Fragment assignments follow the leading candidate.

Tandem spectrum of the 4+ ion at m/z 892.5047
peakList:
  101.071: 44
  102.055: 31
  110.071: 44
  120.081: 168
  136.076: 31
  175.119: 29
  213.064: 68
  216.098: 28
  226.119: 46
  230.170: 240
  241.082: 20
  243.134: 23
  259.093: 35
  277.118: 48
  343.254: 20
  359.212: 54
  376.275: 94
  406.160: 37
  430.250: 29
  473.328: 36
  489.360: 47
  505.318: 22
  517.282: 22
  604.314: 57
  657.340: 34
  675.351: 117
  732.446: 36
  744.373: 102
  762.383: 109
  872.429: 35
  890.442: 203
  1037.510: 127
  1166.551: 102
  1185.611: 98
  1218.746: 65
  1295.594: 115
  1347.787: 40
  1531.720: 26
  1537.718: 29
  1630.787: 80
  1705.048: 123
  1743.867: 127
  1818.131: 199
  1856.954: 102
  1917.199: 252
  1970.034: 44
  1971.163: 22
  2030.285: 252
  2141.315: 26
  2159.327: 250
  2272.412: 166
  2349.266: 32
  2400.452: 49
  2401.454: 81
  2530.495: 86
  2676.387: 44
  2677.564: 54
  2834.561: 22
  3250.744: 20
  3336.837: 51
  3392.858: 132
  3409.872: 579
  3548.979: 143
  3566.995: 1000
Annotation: 376.275 is y1, 489.360 is y2, 732.446 is y4, 1218.746 is y6, 1347.787 is y7, 1705.048 is y8, 1818.131 is y9, 1917.199 is y10, 2030.285 is y11, 2159.327 is y12, 2272.412 is y13, 2401.454 is y14, 2530.495 is y15, 2677.564 is y16, 359.212 is b1, 430.250 is b2, 517.282 is b3, 604.314 is b4, 675.351 is b5, 762.383 is b6, 890.442 is b7, 1037.510 is b8, 1166.551 is b9, 1295.594 is b10, 1537.718 is b12, 2349.266 is b17, 2141.315 is y12-H2O, 657.340 is b5-H2O, 744.373 is b6-H2O, 872.429 is b7-H2O, 3566.995 is parent, 216.098 is internal-SQ, 241.082 is internal-EE-H2O, 243.134 is internal-EL, 259.093 is internal-EE, 277.118 is internal-FE, 406.160 is internal-FEE, 101.071 is imm. Q, 102.055 is imm. E, 120.081 is imm. F, 230.170 is cleaved tag
Proposed sequence: [TMT6plex]-EASSASQFEELEIVLK[TMT6plex]EK[TMT6plex]ENELK[TMT6plex]
Posterior probability: 99%
Chemical formula: C147[13C]16H268N32[15N]4O51 | Observed mass: 3565.990 Da

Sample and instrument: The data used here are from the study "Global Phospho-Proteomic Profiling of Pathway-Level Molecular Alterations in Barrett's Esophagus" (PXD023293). Source organism: Homo sapiens. Recorded for this sample: material: esophageal biopsy; multiplexed: Barrett's esophagus, paired adjacent normal and non-Barrett's control biopsies. Protease for the digest: trypsin. Data acquired on Q Exactive HF-X. Where isotope peaks gave a fragment's charge, it was converted to its singly charged m/z.